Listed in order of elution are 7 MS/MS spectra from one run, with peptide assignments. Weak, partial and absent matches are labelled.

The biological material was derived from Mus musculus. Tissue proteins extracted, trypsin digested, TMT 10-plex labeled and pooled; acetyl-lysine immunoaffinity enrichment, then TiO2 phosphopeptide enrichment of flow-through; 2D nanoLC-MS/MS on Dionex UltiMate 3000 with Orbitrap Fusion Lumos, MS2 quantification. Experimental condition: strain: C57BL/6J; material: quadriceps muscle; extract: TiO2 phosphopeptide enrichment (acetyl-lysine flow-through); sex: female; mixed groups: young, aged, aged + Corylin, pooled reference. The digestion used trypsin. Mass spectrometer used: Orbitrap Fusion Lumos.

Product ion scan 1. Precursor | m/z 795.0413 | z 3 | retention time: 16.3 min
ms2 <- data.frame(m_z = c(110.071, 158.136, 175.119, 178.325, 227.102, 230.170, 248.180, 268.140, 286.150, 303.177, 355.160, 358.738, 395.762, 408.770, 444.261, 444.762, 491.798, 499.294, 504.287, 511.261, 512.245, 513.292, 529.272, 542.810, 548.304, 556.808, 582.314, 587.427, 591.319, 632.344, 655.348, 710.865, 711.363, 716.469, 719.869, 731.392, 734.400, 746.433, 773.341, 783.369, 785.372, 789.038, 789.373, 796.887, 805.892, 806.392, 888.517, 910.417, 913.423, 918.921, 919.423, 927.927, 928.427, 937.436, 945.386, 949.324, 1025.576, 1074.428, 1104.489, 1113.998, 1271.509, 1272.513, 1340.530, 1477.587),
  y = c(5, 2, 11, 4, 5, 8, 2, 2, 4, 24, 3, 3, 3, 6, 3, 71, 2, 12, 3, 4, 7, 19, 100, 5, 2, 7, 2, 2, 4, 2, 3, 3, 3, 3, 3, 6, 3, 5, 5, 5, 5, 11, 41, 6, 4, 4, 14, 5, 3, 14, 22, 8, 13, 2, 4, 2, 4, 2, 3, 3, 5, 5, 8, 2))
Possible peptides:
#1 [TMT6plex]-K[TMT6plex]EGDHSS[Dehydrated]QEGDEDPEQR, probability 90%
Identified fragments: 529.272 y4 | 444.762 b4²⁺ | 789.373 precursor-NH3³⁺ | 303.177 y2 | 919.423 b13-NH3²⁺ | 513.292 b5²⁺ | 918.921 b13-H2O²⁺ | 888.517 b4 | 928.427 b13²⁺ iso1 | 789.038 precursor-H2O³⁺ | 175.119 y1 | 230.170 cleaved tag | 927.927 b13²⁺ | 1340.530 y12-H2O | 556.808 b6²⁺ | 512.245 y4-NH3 | 796.887 b11-H2O²⁺ | 1272.513 y11 iso1 | 1271.509 y11 | 110.071 imm(H) | 227.102 PE internal | 773.341 y6 | 591.319 b7²⁺ | 945.386 y8 | 1025.576 b5 | 806.392 b11²⁺ iso1 | 511.261 y4-H2O | 286.150 y2-NH3 | 805.892 b11²⁺ | 355.160 PEQ internal | 504.287 b5-H2O²⁺ | 358.738 b2²⁺ | 711.363 b9-H2O²⁺ iso1 | 710.865 b9-H2O²⁺ | 655.348 b8²⁺ | 719.869 b9²⁺ | 716.469 b2 | 1074.428 y9 | 1477.587 y13-H2O | 587.427 b1 | 582.314 b7-H2O²⁺

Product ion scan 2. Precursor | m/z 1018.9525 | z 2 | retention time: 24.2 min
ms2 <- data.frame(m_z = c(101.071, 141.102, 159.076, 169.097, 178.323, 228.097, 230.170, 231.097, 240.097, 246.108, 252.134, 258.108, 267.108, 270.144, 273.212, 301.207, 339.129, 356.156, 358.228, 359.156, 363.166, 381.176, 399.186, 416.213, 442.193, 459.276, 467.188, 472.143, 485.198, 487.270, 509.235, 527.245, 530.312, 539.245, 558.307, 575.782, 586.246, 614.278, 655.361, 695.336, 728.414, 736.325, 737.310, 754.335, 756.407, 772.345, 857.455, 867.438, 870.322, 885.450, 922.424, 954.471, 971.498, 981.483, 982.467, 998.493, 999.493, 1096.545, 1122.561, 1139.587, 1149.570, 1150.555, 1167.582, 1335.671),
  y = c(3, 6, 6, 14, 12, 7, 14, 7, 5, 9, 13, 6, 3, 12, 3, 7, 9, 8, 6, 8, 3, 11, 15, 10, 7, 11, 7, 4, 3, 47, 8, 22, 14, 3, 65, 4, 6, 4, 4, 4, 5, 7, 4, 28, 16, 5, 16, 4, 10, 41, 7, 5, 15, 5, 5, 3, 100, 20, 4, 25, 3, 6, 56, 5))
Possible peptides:
#1 [TMT6plex]-AGEAPTENPAPATEQSS[Phospho]A, probability 60%
#2 [TMT6plex]-AGEAPTENPAPATEQS[Phospho]SA, probability 35%
Localization is not certain.
Identified fragments, assuming the first: 999.493 b8 | 558.307 b4 | 1167.582 b10 | 487.270 b3 | 885.450 b7 | 1139.587 a10 | 527.245 PATEQ internal | 1096.545 b9 | 857.455 a7 | 756.407 b6 | 971.498 a8 | 399.186 EAPT internal | 530.312 a4 | 169.097 AP internal | 230.170 cleaved tag | 252.134 APT-H2O internal | 270.144 APT internal | 459.276 a3 | 870.322 y8 | 246.108 y3-H3PO4 | 359.156 TEQ internal | 301.207 b1 | 231.097 TE internal | 442.193 PTEN internal | 358.228 b2 | 159.076 y2-H3PO4 | 141.102 AP-CO internal | 1150.555 b10-NH3 | 258.108 EQ internal | 772.345 y8-H3PO4 | 982.467 b8-NH3 | 981.483 b8-H2O | 728.414 a6 | 240.097 EQ-H2O internal | 1335.671 b12 | 655.361 b5 | 472.143 y4 | 614.278 PATEQS internal | 867.438 b7-H2O | 101.071 imm(Q) | 1149.570 b10-H2O | 273.212 a1 | 539.245 PTENP internal

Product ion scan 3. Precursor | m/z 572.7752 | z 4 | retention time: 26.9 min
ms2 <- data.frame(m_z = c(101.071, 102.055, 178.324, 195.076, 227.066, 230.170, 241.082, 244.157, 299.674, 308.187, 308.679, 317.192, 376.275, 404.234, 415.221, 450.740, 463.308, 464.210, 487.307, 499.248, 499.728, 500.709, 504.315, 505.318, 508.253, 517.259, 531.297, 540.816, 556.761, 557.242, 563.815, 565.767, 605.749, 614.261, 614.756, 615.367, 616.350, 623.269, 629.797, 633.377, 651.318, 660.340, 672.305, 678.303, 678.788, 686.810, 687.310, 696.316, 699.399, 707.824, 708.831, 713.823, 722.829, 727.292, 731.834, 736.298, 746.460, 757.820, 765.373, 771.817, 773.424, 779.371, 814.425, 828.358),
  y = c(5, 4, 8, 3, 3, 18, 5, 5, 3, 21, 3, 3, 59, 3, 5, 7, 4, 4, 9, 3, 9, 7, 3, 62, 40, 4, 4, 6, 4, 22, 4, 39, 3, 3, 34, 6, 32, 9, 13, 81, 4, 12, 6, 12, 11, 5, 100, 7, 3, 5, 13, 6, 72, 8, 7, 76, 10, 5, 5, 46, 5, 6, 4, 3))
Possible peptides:
#1 [TMT6plex]-SSS[Phospho]RAEAN[Deamidated]DQDAIQEK[TMT6plex], probability 90%
Identified fragments: 687.310 b11-H3PO4²⁺ | 633.377 y3 | 736.298 b11²⁺ | 722.829 b12-H3PO4²⁺ | 505.318 y2 | 376.275 y1 | 771.817 b12²⁺ | 508.253 b8-H3PO4²⁺ | 565.767 b9-H3PO4²⁺ | 614.756 b9²⁺ | 616.350 y3-NH3 | 557.242 b8²⁺ | 308.187 y3-H2O²⁺ | 230.170 cleaved tag | 629.797 b10-H3PO4²⁺ | 678.788 b10²⁺ | 746.460 y4 | 487.307 y2-H2O | 499.728 b7²⁺ | 727.292 b11-H2O²⁺ | 450.740 b7-H3PO4²⁺ | 615.367 y3-H2O | 779.371 b13-H3PO4²⁺ | 415.221 b6-H3PO4²⁺ | 101.071 imm(Q) | 244.157 y2-H2O²⁺ | 464.210 b6²⁺ | 102.055 imm(E) | 828.358 b13²⁺ | 317.192 y3²⁺ | 404.234 b2 | 605.749 b9-H2O²⁺ | 308.679 y3-NH3²⁺

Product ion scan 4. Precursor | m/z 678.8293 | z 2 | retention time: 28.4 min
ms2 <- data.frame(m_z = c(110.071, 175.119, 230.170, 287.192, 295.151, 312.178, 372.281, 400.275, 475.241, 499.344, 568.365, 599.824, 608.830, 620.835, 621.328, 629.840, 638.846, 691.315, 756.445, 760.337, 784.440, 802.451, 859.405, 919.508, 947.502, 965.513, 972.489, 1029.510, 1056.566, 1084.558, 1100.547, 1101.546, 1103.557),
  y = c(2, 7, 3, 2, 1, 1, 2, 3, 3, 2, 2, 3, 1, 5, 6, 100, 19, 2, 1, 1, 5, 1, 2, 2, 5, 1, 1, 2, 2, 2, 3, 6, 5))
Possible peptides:
#1 [TMT6plex]-GIVS[Phospho]SEYHR, probability 98%
Identified fragments: 629.840 precursor-H3PO4²⁺ | 175.119 y1 | 947.502 b7-H3PO4 | 784.440 b6-H3PO4 | 475.241 y3 | 230.170 cleaved tag | 400.275 b2 | 1084.558 b8-H3PO4 | 110.071 imm(H) | 372.281 a2 | 859.405 y7-H3PO4 | 287.192 b1 | 568.365 b4-H3PO4 | 691.315 y5 | 499.344 b3 | 312.178 y2 | 760.337 y6-H3PO4 | 295.151 y2-NH3 | 972.489 y8-H3PO4

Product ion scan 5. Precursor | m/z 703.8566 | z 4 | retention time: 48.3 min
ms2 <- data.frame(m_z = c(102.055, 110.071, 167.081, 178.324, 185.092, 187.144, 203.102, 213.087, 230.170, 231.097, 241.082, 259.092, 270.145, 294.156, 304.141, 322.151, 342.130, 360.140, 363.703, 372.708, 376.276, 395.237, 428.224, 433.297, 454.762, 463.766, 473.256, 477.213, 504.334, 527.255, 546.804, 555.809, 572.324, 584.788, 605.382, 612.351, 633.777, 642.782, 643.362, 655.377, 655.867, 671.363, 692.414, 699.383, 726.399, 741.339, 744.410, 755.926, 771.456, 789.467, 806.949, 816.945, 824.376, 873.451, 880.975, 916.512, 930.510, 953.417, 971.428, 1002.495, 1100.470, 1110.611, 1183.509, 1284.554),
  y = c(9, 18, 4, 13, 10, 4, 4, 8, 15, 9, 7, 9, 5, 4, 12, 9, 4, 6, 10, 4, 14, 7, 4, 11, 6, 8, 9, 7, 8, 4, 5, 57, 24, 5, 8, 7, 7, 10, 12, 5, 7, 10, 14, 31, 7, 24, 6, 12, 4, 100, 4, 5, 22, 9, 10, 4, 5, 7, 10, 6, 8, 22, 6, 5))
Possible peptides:
#1 [TMT6plex]-SSS[Phospho]VATQ[Deamidated]QTTLSSIPSHPSTAGK[TMT6plex] isolated at M+1, probability 90%
Identified fragments: 789.467 y6 | 555.809 y9²⁺ | 699.383 y12²⁺ | 572.324 b4-H3PO4 | 741.339 b5 | 824.376 b6-H2O | 1110.611 y9 | 110.071 imm(H) | 230.170 cleaved tag | 376.276 y1 | 692.414 y5 | 643.362 b5-H3PO4 | 755.926 y13²⁺ | 304.141 PSH-H2O internal | 433.297 y2 | 185.092 PS internal | 971.428 b7 | 473.256 b3-H3PO4 | 873.451 b7-H3PO4 | 231.097 TQ[Deamidated] internal | 322.151 PSH internal | 213.087 TQ[Deamidated]-H2O internal | 504.334 y3 | 463.766 y7²⁺ | 605.382 y4 | 612.351 y10²⁺ | 953.417 b7-H2O | 395.237 y6²⁺ | 655.867 y11²⁺ | 744.410 b6-H3PO4 | 454.762 y7-H2O²⁺ | 1183.509 b9-NH3 | 1284.554 b10-NH3 | 546.804 y9-H2O²⁺ | 203.102 TT internal | 771.456 y6-H2O | 167.081 PS-H2O internal

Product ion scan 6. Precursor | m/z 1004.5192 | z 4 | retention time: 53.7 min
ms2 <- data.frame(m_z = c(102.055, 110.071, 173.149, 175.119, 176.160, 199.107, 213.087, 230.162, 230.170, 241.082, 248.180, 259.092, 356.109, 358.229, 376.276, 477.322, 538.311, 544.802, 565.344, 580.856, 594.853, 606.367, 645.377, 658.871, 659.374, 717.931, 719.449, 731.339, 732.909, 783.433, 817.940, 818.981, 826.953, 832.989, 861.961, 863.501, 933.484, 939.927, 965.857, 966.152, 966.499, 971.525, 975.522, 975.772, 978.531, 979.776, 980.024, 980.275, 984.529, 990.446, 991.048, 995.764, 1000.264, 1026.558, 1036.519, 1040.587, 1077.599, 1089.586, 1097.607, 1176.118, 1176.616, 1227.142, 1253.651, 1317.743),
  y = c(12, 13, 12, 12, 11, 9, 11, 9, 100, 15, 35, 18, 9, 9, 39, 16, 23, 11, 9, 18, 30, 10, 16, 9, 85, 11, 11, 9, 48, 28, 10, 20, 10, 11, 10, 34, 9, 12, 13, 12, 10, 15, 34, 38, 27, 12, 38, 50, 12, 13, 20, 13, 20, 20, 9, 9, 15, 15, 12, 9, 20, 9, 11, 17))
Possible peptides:
#1 [TMT6plex]-TK[TMT6plex]SENGLEFTSSGS[Phospho]ANTETTK[TMT6plex]VN[Deamidated]GSLETK[TMT6plex], probability 90%
Identified fragments: 230.170 cleaved tag | 659.374 b8²⁺ | 980.275 precursor-H3PO4⁴⁺ iso1 | 732.909 b9²⁺ | 376.276 y1 | 980.024 precursor-H3PO4⁴⁺ | 863.501 y6 | 594.853 b7²⁺ | 783.433 b10²⁺ | 978.531 y7 | 538.311 b6²⁺ | 1026.558 y15²⁺ | 1176.616 y19-H3PO4²⁺ | 818.981 y11²⁺ | 991.048 y14²⁺ | 1000.264 precursor-NH3⁴⁺ | 1317.743 b8 | 477.322 y2 | 1089.586 y17-H3PO4²⁺ | 1077.599 y8 | 102.055 imm(E) | 717.931 y9²⁺ | 719.449 y4 | 606.367 y3 | 826.953 b11²⁺ | 817.940 b11-H2O²⁺ | 1227.142 y20-H3PO4²⁺ | 230.162 y2-H2O²⁺ | 933.484 b14-H3PO4²⁺

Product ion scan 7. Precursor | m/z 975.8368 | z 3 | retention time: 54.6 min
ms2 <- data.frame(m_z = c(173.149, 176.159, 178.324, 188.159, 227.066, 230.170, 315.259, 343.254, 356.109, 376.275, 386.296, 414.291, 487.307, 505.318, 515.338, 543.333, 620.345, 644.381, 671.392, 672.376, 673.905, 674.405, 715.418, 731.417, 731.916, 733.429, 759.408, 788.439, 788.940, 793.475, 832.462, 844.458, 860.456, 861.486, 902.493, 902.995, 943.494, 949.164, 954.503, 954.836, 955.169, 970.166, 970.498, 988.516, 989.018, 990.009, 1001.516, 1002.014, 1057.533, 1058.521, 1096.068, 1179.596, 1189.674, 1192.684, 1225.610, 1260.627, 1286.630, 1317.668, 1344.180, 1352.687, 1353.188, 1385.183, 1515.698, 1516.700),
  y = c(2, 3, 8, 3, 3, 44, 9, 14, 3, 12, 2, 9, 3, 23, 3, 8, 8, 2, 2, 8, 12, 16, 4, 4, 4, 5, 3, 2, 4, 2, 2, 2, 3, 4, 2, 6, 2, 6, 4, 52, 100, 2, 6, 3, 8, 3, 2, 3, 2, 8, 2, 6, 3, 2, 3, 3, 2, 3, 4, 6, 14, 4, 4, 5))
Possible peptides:
#1 [TMT6plex]-LAQ[Deamidated]ESTM[Oxidation]DVENDK[TMT6plex]QQLDEK[TMT6plex], probability 99%
Identified fragments: 230.170 cleaved tag | 505.318 y2 | 674.405 y7²⁺ iso1 | 343.254 b1 | 673.905 y7²⁺ | 376.275 y1 | 414.291 b2 | 315.259 a1 | 672.376 b4 | 543.333 b3 | 620.345 y3 | 1058.521 b8-CH4SO | 970.498 precursor-NH3³⁺ iso1 | 733.429 y4 | 1516.700 b12-CH4SO iso1 | 731.916 y8²⁺ iso1 | 861.486 y5 | 731.417 y8²⁺ | 1515.698 b12-CH4SO | 954.503 precursor-CH4SO³⁺ | 788.940 y9²⁺ iso1 | 715.418 y4-H2O | 759.408 b5 | 487.307 y2-H2O | 515.338 a3 | 860.456 b6 | 902.493 y11²⁺ | 644.381 a4 | 832.462 a6 | 943.494 b7-CH4SO | 970.166 precursor-NH3³⁺ | 1286.630 b10-CH4SO | 386.296 a2 | 844.458 y5-NH3 | 788.439 y9²⁺